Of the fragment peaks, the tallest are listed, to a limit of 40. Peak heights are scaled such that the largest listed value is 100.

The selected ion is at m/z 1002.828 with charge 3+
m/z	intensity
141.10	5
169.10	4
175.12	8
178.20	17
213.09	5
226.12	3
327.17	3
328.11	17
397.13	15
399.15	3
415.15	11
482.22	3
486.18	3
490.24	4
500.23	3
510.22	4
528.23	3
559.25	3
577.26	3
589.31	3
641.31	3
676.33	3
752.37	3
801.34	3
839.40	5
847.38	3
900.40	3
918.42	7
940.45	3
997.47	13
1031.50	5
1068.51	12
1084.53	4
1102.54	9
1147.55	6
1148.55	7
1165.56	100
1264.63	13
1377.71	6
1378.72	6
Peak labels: 175.12 = y1 +R, 490.24 = y3 +WE, 589.31 = y4 +V, 752.37 = y5 +Y, 839.40 = y6 +S, 940.45 = y7 +T, 997.47 = y8 +G, 1068.51 = y9 +A, 1165.56 = y10 +P, 1264.63 = y11 +V, 1377.71 = y12 +L, 847.38 = b8, 918.42 = b9 +A, 1031.50 = b10 +L, 1102.54 = b11 +A, 1147.55 = y10-H2O, 900.40 = b9-H2O, 1084.53 = b11-H2O, 141.10 = internal-AP-CO, 169.10 = internal-AP, 213.09 = internal-PD, 226.12 = internal-PAG, 327.17 = internal-PAGT, 328.11 = internal-PDD, 399.15 = internal-APDD, 415.15 = internal-PDDS, 528.23 = internal-PDDSL, 577.26 = internal-PAGTSY, 641.31 = internal-PDDSLL, 1148.55 = y10-H2O M+1, 1378.72 = y12 M+1
Top candidate: VTMGGQC[Carbamidomethyl]IALAPDDSLLVPAGTSYVWER, 0.99
Mods: carbamidomethylation on C7; Formula: C132H208N34O42S2; Calculated monoisotopic mass: 3005.4627 Da; Matched intensity: 84%; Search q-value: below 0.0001; From protein: 3-hydroxyanthranilate 3,4-dioxygenase (Haao, Q78JT3); Protein positions: 239-266; Species: Mus musculus; Measured neutral mass: 3005.462 Da; Residues whose order the peaks leave open: V1-I8, P12-L16, W26-E27

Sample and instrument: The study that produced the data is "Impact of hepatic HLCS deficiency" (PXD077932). Sampled organism(s): Mus musculus. Sample conditions: run type: fraction series; material: liver; genotype: Hlcs floxed; time: 24 h fasted; tmt mix: eGFP-injected control and iCre-injected Hlcs liver knockout; fraction: 14. Peptides were generated by digestion with trypsin. Spectra from Orbitrap Fusion Lumos, fragmentation method HCD.